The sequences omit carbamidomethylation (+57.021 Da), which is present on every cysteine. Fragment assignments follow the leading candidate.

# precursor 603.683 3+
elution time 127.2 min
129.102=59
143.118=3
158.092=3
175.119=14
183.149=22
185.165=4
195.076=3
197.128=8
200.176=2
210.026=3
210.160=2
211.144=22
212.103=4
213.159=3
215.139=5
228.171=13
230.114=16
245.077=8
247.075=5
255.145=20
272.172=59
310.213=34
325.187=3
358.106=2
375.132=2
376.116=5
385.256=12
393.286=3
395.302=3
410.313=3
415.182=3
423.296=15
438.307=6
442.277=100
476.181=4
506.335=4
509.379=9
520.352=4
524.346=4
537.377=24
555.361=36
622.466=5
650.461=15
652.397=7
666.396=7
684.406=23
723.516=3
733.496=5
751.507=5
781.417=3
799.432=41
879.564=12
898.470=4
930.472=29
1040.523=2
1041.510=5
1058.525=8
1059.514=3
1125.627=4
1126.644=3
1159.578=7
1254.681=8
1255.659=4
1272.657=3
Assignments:
y1 +R: 175.12
y2 +P: 272.17
y3 +I: 385.26
y4 +G: 442.28
y5 +L: 555.36
y6 +E: 684.41
y7 +D: 799.43
y8 +M: 930.47
y9 +Q: 1058.53
y10 +T: 1159.58
y11 +L: 1272.66
b2 +KV: 228.17
b4 +PI: 438.31
b5 +V: 537.38
b6 +L: 650.46
b7 +T: 751.51
b8 +Q: 879.56
b10 +MD: 1125.63
b11 +E: 1254.68
y1-NH3: 158.09
y2-NH3: 255.15
y6-H2O: 666.40
y7-H2O: 781.42
y9-H2O: 1040.52
y9-NH3: 1041.51
b2-H2O: 210.16
b2-NH3: 211.14
b5-NH3: 520.35
b7-H2O: 733.50
a2: 200.18
a4: 410.31
a5: 509.38
a6: 622.47
a7: 723.52
int IV-CO: 185.17
int VP: 197.13
int TQ-H2O: 212.10
int IV: 213.16
int LT: 215.14
int TQ: 230.11
int DE: 245.08
int MD: 247.08
int VPI: 310.21
int MDE-H2O: 358.11
int QMD: 375.13
int MDE: 376.12
int DELG: 415.18
int PIVL: 423.30
int TQMD: 476.18
int PIVLT: 524.35
Matches:
  KVPIVLTQMDELGIPR (99%)
Elemental formula: C81H141N21O23S; Share of listed intensity explained: 84%; Bond coverage: 13 of 15; Species: Leishmania tarentolae; Observed mass: 1808.027 Da; Stretches of unproven order: K1-V2, P3-I4

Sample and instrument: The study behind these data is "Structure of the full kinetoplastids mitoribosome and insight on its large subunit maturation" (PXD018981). Species listed for the study: Leishmania tarentolae and Trypanosoma cruzi cruzi. Digestion enzyme: trypsin. Instrument for these spectra: Q Exactive.